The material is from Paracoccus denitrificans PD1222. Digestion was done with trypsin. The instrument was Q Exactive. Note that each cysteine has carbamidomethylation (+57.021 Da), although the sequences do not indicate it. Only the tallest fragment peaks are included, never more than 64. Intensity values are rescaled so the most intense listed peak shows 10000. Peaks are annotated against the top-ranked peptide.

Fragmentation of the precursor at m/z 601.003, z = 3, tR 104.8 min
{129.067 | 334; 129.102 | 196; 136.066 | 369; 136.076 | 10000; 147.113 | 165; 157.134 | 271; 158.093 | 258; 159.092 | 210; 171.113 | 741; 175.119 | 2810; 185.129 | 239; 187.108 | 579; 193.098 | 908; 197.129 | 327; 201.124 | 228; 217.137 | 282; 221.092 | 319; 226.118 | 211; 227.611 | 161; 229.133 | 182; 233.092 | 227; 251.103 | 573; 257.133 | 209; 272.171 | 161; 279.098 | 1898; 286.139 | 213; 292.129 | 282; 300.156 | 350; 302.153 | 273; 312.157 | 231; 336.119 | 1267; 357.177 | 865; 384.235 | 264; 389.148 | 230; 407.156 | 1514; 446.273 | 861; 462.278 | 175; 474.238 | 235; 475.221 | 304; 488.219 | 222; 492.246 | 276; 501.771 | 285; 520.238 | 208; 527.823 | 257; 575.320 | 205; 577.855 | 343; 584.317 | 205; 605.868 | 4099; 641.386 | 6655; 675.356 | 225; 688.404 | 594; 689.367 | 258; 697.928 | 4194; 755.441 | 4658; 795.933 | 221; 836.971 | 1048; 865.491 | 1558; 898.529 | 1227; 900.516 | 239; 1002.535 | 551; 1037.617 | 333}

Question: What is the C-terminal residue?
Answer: Arginine, symbol R.

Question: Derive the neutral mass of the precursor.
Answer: Neutral mass = 3 × (m/z − 1.00728) = 1799.987 Da.

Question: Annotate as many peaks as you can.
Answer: 175.119 (y1) | 446.273 (y4) | 575.320 (y5) | 688.404 (y6) | 898.529 (y8) | 527.823 (y9^2+) | 605.868 (y11^2+) | 641.386 (y12^2+) | 697.928 (y13^2+) | 755.441 (y14^2+) | 836.971 (y15^2+) | 865.491 (y16^2+) | 129.067 (b2) | 292.129 (b3) | 407.156 (b4) | 520.238 (b5) | 158.093 (y1-17) | 229.133 (y2-17) | 1037.617 (y9-17) | 389.148 (b4-18) | 492.246 (a5) | 157.134 (LA-28 internal) | 185.129 (LA internal) | 193.098 (GY-28 internal) | 201.124 (SL internal) | 221.092 (GY internal) | 251.103 (YD-28 internal) | 279.098 (YD internal) | 300.156 (DLA internal) | 336.119 (GYD internal) | 357.177 (DLAG internal) | 384.235 (AGVR internal) | 136.076 (imm. Y)

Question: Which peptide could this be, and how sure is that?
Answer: AGYDLAGVRPLLESLAR
Assignment confidence: 99%